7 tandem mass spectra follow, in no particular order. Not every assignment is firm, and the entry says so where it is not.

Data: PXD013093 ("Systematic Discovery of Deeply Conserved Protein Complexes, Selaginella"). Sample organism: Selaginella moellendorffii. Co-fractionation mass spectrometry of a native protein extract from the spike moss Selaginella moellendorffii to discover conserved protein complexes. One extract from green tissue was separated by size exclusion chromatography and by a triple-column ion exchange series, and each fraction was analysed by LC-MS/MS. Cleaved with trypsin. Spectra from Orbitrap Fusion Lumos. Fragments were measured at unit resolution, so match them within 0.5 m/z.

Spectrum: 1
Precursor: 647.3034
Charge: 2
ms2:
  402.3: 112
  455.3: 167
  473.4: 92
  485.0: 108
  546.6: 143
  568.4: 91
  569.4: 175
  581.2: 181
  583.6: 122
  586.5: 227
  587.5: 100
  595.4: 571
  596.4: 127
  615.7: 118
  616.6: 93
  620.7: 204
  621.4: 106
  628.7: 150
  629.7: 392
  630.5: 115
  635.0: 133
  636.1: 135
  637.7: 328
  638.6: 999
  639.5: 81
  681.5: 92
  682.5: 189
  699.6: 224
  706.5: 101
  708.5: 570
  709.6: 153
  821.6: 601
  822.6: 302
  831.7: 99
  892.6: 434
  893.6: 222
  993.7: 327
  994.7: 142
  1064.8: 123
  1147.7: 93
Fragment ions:
595.4: y5
708.5: y6 +I
821.6: y7 +L
892.6: y8 +A
993.7: y9 +T
1064.8: y10 +A
402.3: b4
473.4: b5 +A
586.5: b6 +L
699.6: b7 +I
1147.7: b11
455.3: b5-H2O
568.4: b6-H2O
569.4: b6-NH3
681.5: b7-H2O
682.5: b7-NH3
638.6: precursor-H2O++
587.5: b6 13C
596.4: y5 13C
709.6: y6 13C
822.6: y7 13C
893.6: y8 13C
994.7: y9 13C
First choice: DNATALIDM[Oxidation]GEK (confident)
Chemical formula: C52H88N14O22S
Calculated monoisotopic mass: 1292.5918 Da
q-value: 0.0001
Order not shown by the fragments: D1-N2, D8-E11

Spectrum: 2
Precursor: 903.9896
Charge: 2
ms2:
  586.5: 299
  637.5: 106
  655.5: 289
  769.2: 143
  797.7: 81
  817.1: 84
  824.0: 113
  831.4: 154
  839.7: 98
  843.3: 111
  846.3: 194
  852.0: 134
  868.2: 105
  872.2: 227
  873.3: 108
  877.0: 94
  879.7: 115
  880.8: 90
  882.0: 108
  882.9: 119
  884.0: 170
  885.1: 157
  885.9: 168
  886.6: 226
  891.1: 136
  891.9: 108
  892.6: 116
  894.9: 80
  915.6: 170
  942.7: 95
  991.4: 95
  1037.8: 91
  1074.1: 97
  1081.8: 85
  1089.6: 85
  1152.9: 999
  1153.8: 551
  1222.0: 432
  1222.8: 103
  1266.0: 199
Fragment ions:
586.5: y5
942.7: y8 +EQV
1152.9: y10 +PL
1266.0: y11 +I
655.5: b7
1222.0: b12
637.5: b7-H2O
1153.8: y10 13C
1222.8: b12 13C
First choice: GDLGAQIPLEQVPSVQR (probable)
Chemical formula: C78H131N23O26
Calculated monoisotopic mass: 1805.9636 Da
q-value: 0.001
Order not shown by the fragments: G1-Q6, P8-L9, E10-V12, P13-R17

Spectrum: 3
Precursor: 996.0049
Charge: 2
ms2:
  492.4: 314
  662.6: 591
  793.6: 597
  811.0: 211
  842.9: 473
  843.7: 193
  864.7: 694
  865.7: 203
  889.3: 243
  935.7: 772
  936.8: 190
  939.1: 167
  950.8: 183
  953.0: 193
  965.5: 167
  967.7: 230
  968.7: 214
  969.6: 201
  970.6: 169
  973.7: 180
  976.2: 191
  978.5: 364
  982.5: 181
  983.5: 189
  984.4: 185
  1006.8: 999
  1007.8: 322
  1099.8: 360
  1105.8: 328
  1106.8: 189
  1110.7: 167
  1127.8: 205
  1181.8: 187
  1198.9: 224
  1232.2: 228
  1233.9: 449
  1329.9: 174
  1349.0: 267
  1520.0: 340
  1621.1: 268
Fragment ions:
492.4: y4
662.6: y6 +GI
793.6: y7 +M
864.7: y8 +A
935.7: y9 +A
1006.8: y10 +A
1105.8: y11 +V
1233.9: y12 +Q
1349.0: y13 +D
1520.0: y15 +GN
1621.1: y16 +T
889.3: y18++ +GV
1127.8: b12
1198.9: b13 +A
1329.9: b14 +M
967.7: b10-H2O
1110.7: b12-NH3
1181.8: b13-NH3
865.7: y8 13C
936.8: y9 13C
1007.8: y10 13C
1106.8: y11 13C
First choice: LTGVTGNDQVAAAMGIYGPR (confident)
Chemical formula: C85H139N25O28S
Calculated monoisotopic mass: 1989.9942 Da
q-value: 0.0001
Source protein: Sedoheptulose-1,7-bisphosphatase, chloroplastic (SELMODRAFT_105333, D8RQS9)
Position in protein: 135-154
Order not shown by the fragments: L1-T2, G3-V4, G6-N7, G15-I16, Y17-R20

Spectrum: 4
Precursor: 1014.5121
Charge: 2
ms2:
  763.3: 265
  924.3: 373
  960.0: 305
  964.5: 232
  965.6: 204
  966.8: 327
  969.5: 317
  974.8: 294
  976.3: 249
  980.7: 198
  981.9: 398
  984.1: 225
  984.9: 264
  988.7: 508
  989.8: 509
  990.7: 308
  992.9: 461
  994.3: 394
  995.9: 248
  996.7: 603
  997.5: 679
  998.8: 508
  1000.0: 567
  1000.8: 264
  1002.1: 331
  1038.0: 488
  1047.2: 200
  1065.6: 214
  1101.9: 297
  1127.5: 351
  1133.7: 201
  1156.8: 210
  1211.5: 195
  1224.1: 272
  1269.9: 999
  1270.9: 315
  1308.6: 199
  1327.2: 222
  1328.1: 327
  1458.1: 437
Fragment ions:
1101.9: y10
1269.9: y12 +PA
1458.1: y14 +ST
1270.9: y12 13C
First choice: EKELASTPAPTEADLEQAK (possible)

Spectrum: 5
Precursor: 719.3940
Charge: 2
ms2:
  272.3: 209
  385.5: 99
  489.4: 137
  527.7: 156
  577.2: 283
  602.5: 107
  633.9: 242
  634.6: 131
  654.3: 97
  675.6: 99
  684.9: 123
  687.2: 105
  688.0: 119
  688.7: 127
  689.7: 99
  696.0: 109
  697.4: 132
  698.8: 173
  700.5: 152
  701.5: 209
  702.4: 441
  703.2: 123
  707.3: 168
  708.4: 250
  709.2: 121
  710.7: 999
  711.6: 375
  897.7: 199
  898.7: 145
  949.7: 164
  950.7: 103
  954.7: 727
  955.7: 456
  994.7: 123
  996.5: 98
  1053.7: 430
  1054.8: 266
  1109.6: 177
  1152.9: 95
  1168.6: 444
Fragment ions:
489.4: y4
602.5: y5 +I
897.7: y8 +GTH
954.7: y9 +G
1053.7: y10 +V
527.7: y10++
1152.9: y11 +V
577.2: y11++
385.5: b4
949.7: b10
710.7: precursor-H2O++
898.7: y8 13C
950.7: b10 13C
955.7: y9 13C
1054.8: y10 13C
First choice: TAIVVGGTHIGEQR (probable)
Chemical formula: C61H104N20O20
Calculated monoisotopic mass: 1436.7736 Da
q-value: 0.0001
Source protein: DEAD-box RNA helicase (SELMODRAFT_168957, D8QQR1)
Position in protein: 234-247
Order not shown by the fragments: T1-I3, G7-H9, G11-R14

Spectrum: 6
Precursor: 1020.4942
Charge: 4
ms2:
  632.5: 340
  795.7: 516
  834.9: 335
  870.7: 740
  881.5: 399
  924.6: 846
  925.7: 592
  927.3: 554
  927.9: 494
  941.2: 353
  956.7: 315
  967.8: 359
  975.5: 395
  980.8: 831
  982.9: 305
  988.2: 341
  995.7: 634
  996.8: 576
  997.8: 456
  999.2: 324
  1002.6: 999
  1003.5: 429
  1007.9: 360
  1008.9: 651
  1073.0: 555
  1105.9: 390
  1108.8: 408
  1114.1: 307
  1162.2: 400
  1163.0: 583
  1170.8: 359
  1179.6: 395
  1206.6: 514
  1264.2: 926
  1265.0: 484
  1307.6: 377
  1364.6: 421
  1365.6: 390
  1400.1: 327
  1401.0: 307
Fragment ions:
632.5: y4
795.7: y5 +Y
924.6: y6 +E
995.7: y7 +A
1108.8: y8 +L
1073.0: y18++
1364.6: y24++
1400.1: y25++ +A
881.5: b8
980.8: b9 +V
1170.8: b22++
1179.6: y9 or y20++
1307.6: y23++ or y11
925.7: y6 13C
First choice: GAM[Oxidation]EYTIVVAETANSPATLQYLAPYTGAALAEYFM[Oxidation]YR (probable)
Chemical formula: C185H276N42O58S2
Calculated monoisotopic mass: 4077.9380 Da
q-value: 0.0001
Source protein: ATP synthase subunit alpha (atpA, C7B2E9)
Position in protein: 217-253
Order not shown by the fragments: G1-V8, A10-T12, N14-L19, Q20-L22, A23-A29, F34-R37

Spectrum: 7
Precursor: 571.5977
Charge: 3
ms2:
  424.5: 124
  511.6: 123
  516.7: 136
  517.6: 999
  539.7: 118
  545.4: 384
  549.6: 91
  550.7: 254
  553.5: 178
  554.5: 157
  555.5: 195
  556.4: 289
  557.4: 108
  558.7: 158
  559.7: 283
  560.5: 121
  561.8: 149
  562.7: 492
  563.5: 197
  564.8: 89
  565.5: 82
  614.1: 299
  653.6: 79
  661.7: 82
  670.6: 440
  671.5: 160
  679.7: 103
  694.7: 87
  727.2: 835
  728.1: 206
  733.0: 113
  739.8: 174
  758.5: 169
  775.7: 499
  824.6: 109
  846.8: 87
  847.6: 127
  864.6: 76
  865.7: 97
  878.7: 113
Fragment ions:
556.4: y4
758.5: y6 +SD
614.1: y10++
670.6: y11++ +L
727.2: y12++ +L
775.7: y13++ +P
517.6: y13+++
824.6: b7
653.6: y5-H2O
557.4: y4 13C
First choice: YPLLAEHMSDYM[Oxidation]AR (confident)
Chemical formula: C75H113N19O23S2
Calculated monoisotopic mass: 1711.7698 Da
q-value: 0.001
Order not shown by the fragments: A5-H7, S9-D10, Y11-R14